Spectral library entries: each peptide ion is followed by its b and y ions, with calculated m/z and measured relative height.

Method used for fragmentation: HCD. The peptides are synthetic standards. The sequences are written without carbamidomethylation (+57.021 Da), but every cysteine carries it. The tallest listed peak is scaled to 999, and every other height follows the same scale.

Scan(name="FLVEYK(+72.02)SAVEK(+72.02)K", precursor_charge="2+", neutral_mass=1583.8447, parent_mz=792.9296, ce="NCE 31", ms2=[(147.1128, 189, "y1"), (261.1598, 999, "b2"), (347.2289, 235, "y2"), (360.2282, 136, "b3"), (367.2082, 18, "y6++"), (476.2715, 312, "y3"), (489.2708, 93, "b4"), (548.7979, 39, "y8++"), (575.3399, 148, "y4"), (646.3770, 184, "y5"), (652.3341, 18, "b5"), (733.4091, 426, "y6"), (852.4502, 32, "b6"), (933.5251, 254, "y7"), (1010.5193, 12, "b8"), (1096.5885, 250, "y8"), (1109.5878, 8, "b9"), (1225.6311, 288, "y9"), (1324.6995, 261, "y10"), (1437.7836, 9, "y11")])

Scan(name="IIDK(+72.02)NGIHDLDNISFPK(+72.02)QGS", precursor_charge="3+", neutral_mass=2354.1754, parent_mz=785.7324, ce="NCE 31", ms2=[(106.0499, 365, "y1"), (163.0713, 313, "y2"), (227.1754, 353, "b2"), (291.1299, 391, "y3"), (342.2024, 72, "b3"), (468.2453, 13, "y8++"), (482.2665, 15, "b8++"), (491.2460, 99, "y4"), (539.7800, 76, "b9++"), (542.3184, 45, "b4"), (588.2988, 999, "y5"), (596.3220, 100, "b10++"), (653.8355, 154, "b11++"), (656.3614, 171, "b5"), (710.8570, 43, "b12++"), (713.3828, 27, "b6"), (735.3672, 75, "y6"), (765.3652, 222, "y13++"), (822.3992, 92, "y7"), (826.4669, 55, "b7"), (907.4394, 13, "y16++"), (1078.5527, 12, "b9"), (1191.6368, 80, "b10"), (1306.6637, 55, "b11"), (1420.7067, 50, "b12")])

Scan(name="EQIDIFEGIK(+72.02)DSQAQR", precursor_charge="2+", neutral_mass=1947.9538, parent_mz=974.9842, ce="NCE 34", ms2=[(175.1190, 326, "y1"), (258.1085, 603, "b2"), (303.1775, 80, "y2"), (371.1925, 95, "b3"), (374.2146, 127, "y3"), (486.2195, 199, "b4"), (502.2732, 76, "y4"), (589.3052, 753, "y5"), (599.3035, 37, "b5"), (704.3322, 314, "y6"), (904.4483, 599, "y7"), (1017.5323, 172, "y8"), (1074.5538, 999, "y9"), (1203.5964, 594, "y10"), (1350.6648, 968, "y11"), (1463.7489, 206, "y12"), (1578.7759, 267, "y13"), (1691.8599, 99, "y14")])

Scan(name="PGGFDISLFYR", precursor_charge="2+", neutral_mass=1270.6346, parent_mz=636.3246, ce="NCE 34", ms2=[(155.0815, 248, "b2"), (175.1190, 232, "y1"), (212.1030, 298, "b3"), (338.1823, 71, "y2"), (359.1714, 69, "b4"), (474.1983, 315, "b5"), (485.2507, 92, "y3"), (559.2875, 37, "y9++"), (587.2824, 19, "b6"), (598.3348, 122, "y4"), (685.3668, 480, "y5"), (798.4509, 519, "y6"), (913.4778, 484, "y7"), (1060.5463, 119, "y8"), (1117.5676, 385, "y9"), (1174.5891, 999, "y10")])

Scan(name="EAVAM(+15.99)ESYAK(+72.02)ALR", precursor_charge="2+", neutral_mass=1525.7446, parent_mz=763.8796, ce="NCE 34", ms2=[(175.1190, 395, "y1"), (201.0870, 647, "b2"), (288.2030, 128, "y2"), (300.1554, 250, "b3"), (359.2401, 247, "y3"), (371.1925, 91, "b4"), (559.3562, 246, "y4"), (578.7870, 49, "y9++"), (614.3055, 34, "y10++"), (630.3933, 399, "y5"), (793.4567, 443, "y6"), (880.4887, 838, "y7"), (1009.5313, 999, "y8"), (1156.5667, 275, "y9"), (1227.6038, 319, "y10"), (1326.6722, 35, "y11")])

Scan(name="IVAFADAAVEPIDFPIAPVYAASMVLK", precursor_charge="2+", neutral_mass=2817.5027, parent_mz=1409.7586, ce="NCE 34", ms2=[(147.1128, 71, "y1"), (213.1598, 412, "b2"), (260.1969, 114, "y2"), (284.1969, 646, "b3"), (359.2653, 100, "y3"), (431.2653, 102, "b4"), (490.3058, 130, "y4"), (502.3024, 92, "b5"), (577.3378, 242, "y5"), (617.3293, 217, "b6"), (648.3749, 253, "y6"), (688.3665, 375, "b7"), (719.4120, 217, "y7"), (759.4036, 365, "b8"), (858.4720, 85, "b9"), (882.4753, 320, "y8"), (981.5438, 29, "y9"), (987.5146, 28, "b10"), (1078.5966, 999, "y10"), (1101.5975, 62, "y21++"), (1149.6337, 456, "y11"), (1262.7177, 37, "y12"), (1359.7705, 606, "y13"), (1506.8389, 202, "y14"), (1621.8658, 95, "y15"), (1832.0027, 259, "y17")])

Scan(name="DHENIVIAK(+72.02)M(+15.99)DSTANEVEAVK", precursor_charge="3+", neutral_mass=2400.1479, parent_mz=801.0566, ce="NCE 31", ms2=[(127.0502, 61, "b2++"), (147.1128, 375, "y1"), (159.1128, 5, "y3++"), (246.1812, 102, "y2"), (253.0931, 73, "b2"), (273.1683, 89, "y5++"), (305.1350, 13, "b5++"), (317.2183, 88, "y3"), (354.6692, 23, "b6++"), (382.1357, 135, "b3"), (446.2609, 237, "y4"), (496.1786, 332, "b4"), (545.3293, 47, "y5"), (609.2627, 338, "b5"), (620.3055, 46, "b10++"), (674.3719, 93, "y6"), (677.8190, 9, "b11++"), (708.3311, 999, "b6"), (755.3587, 88, "y13++"), (788.4149, 156, "y7"), (821.4152, 175, "b7"), (859.4520, 323, "y8"), (892.4523, 408, "b8"), (960.4996, 32, "y9"), (1042.9757, 42, "b18++"), (1047.5317, 134, "y10"), (1092.5684, 376, "b9"), (1162.5586, 202, "y11"), (1239.6038, 17, "b10"), (1309.5940, 53, "y12")])

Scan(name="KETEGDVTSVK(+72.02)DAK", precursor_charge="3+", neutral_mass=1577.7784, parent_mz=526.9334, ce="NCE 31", ms2=[(147.1128, 491, "y1"), (218.1499, 339, "y2"), (244.6212, 6, "b4++"), (258.1448, 65, "b2"), (267.1501, 12, "y4++"), (273.1319, 7, "b5++"), (316.6843, 22, "y5++"), (330.6454, 28, "b6++"), (333.1768, 151, "y3"), (360.2003, 88, "y6++"), (410.7242, 48, "y7++"), (430.7034, 100, "b8++"), (460.2584, 13, "y8++"), (474.2195, 32, "b9++"), (488.2351, 999, "b4"), (533.2930, 460, "y4"), (545.2566, 65, "b5"), (632.3614, 272, "y5"), (660.2835, 698, "b6"), (681.3252, 14, "b12++"), (716.8438, 14, "b13++"), (719.3934, 595, "y6"), (759.3519, 319, "b7"), (820.4411, 398, "y7"), (860.3996, 93, "b8"), (919.5095, 10, "y8"), (947.4316, 17, "b9"), (1034.5364, 6, "y9"), (1046.5000, 3, "b10"), (1246.6161, 8, "b11")])

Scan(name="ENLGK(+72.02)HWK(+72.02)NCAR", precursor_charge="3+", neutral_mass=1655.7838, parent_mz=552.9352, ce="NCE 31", ms2=[(175.1190, 999, "y1"), (244.0928, 594, "b2"), (246.1561, 144, "y2"), (260.6185, 26, "y4++"), (357.1768, 88, "b3"), (406.1867, 17, "y3"), (614.3144, 50, "b5"), (650.8144, 538, "y9++"), (937.4526, 51, "b7")])